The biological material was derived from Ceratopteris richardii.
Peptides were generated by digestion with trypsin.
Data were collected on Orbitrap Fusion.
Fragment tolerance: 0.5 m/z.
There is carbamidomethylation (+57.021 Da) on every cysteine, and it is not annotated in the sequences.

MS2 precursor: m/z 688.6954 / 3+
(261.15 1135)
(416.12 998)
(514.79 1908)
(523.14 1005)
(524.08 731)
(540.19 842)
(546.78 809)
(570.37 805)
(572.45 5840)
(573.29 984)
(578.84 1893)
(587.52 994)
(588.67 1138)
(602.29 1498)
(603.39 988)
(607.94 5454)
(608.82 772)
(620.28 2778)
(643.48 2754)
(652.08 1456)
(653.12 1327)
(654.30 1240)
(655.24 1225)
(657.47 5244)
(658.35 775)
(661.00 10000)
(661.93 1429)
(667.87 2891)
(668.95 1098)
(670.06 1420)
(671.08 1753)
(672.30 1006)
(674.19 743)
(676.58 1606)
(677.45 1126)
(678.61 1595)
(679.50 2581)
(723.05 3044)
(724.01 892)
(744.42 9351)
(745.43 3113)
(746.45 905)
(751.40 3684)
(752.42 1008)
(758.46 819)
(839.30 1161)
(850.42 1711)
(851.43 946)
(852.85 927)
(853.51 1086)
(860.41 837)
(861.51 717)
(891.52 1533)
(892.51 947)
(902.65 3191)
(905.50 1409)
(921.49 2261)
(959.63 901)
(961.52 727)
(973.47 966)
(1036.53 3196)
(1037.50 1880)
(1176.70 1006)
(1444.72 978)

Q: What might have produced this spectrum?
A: RLFVLDFHDAVMPYVNK (firm, 99%)

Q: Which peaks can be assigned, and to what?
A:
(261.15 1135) [y2]
(416.12 998) [none]
(514.79 1908) [b8²⁺ or b13³⁺]
(523.14 1005) [y4]
(524.08 731) [none]
(540.19 842) [none]
(546.78 809) [none]
(570.37 805) [none]
(572.45 5840) [b9²⁺]
(573.29 984) [none]
(578.84 1893) [none]
(587.52 994) [y10²⁺]
(588.67 1138) [none]
(602.29 1498) [y5-H2O or b15³⁺]
(603.39 988) [none]
(607.94 5454) [b10²⁺]
(608.82 772) [none]
(620.28 2778) [y5]
(643.48 2754) [none]
(652.08 1456) [none]
(653.12 1327) [none]
(654.30 1240) [none]
(655.24 1225) [none]
(657.47 5244) [b11²⁺]
(658.35 775) [none]
(661.00 10000) [y11²⁺]
(661.93 1429) [none]
(667.87 2891) [none]
(668.95 1098) [none]
(670.06 1420) [none]
(671.08 1753) [none]
(672.30 1006) [none]
(674.19 743) [none]
(676.58 1606) [none]
(677.45 1126) [none]
(678.61 1595) [none]
(679.50 2581) [none]
(723.05 3044) [b12²⁺]
(724.01 892) [none]
(744.42 9351) [b6]
(745.43 3113) [b6 iso1]
(746.45 905) [none]
(751.40 3684) [y6]
(752.42 1008) [y6 iso1]
(758.46 819) [none]
(839.30 1161) [none]
(850.42 1711) [y7]
(851.43 946) [y7 iso1]
(852.85 927) [b14²⁺]
(853.51 1086) [none]
(860.41 837) [none]
(861.51 717) [none]
(891.52 1533) [b7]
(892.51 947) [b7 iso1]
(902.65 3191) [b15²⁺]
(905.50 1409) [none]
(921.49 2261) [y8]
(959.63 901) [b16²⁺]
(961.52 727) [none]
(973.47 966) [none]
(1036.53 3196) [y9]
(1037.50 1880) [y9 iso1]
(1176.70 1006) [none]
(1444.72 978) [b12]

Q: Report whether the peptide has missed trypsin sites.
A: 1, namely after R1.

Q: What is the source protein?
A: Lipoxygenase (KP509_38G012900, A0A8T2Q1X5), residues 461 to 477.

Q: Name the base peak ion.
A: m/z 661.00 = y11²⁺; the last 11 residues (FHDAVMPYVNK), charge 2+.

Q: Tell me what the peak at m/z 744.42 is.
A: m/z 744.42 is assigned as b6, that is, the first 6 residues (RLFVLD), charge 1+.